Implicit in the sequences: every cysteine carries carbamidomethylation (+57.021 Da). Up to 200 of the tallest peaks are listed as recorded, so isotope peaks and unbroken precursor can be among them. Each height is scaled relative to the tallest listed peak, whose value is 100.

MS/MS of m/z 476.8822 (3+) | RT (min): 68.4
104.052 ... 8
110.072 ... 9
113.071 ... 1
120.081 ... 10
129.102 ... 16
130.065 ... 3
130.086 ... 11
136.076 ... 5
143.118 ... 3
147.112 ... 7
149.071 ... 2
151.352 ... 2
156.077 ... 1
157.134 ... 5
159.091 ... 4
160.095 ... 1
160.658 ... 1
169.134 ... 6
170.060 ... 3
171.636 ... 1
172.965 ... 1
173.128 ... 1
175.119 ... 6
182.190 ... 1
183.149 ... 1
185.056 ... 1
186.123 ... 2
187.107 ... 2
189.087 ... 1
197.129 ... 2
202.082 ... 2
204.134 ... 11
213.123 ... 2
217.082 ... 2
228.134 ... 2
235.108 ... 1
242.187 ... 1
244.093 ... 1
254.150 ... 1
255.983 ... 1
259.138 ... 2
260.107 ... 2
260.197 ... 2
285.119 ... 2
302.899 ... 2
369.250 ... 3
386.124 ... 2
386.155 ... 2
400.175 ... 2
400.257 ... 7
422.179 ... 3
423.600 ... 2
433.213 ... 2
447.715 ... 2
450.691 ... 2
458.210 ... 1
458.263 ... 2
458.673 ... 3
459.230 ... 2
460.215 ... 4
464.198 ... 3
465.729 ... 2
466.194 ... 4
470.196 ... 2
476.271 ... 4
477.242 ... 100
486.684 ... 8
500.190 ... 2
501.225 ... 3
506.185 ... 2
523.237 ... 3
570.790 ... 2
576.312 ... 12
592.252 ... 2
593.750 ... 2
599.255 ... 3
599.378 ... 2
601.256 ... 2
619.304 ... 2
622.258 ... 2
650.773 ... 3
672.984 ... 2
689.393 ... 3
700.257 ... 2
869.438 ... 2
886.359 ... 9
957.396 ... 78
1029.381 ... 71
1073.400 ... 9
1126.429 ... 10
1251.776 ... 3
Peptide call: GGLFMSPWDPVGK plus a calcium ion in place of two protons (+37.947 Da), site not determined
Confidence in the match: 0.35
Peak annotations:
147.112	y1
204.134	y2
400.257	y4
601.256	y10++
228.134	b3
1029.381	b9
1126.429	b10
129.102	y1-H2O
130.086	y1-NH3
186.123	y2-H2O
187.107	y2-NH3
592.252	y10-H2O++
254.150	internal PVG
104.052	immonium M
120.081	immonium F
159.091	immonium W
160.095	immonium W isotope

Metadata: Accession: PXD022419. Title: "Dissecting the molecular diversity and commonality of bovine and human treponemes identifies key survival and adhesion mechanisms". Recorded for this sample: organism: Treponema phagedenis; material: cell pellet. Enzyme: trypsin. Spectra from Q Exactive.